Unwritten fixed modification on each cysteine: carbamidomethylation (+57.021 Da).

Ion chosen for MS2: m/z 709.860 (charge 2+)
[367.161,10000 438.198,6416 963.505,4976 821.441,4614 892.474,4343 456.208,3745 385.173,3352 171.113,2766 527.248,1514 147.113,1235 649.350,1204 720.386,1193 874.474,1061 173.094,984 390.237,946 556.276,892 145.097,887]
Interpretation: (pyro)-QTATAAATATSAAATK (99%)
PTMs: cyclisation to pyroglutamate on the N-terminus
Calculated mass: 1417.7049 Da
Explained intensity: 93%
Cleavages seen: 8 of 15
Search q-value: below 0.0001
Order not fixed by the main ion series: Q1-T4, T10-A12, A13-T15
Fragment ions: 367.161: b4-H2O, 438.198: b5-H2O, 963.505: y11, 821.441: y9, 892.474: y10, 456.208: b5, 385.173: b4, 527.248: b6, 147.113: y1, 649.350: y7, 720.386: y8, 874.474: y10-H2O, 173.094: internal TA, 390.237: y4, 145.097: internal TA-CO

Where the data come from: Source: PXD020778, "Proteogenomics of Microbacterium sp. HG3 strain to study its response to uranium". The biological source of the sample is Microbacterium sp. Proteolytic enzyme: trypsin. Instrument = Q Exactive HF.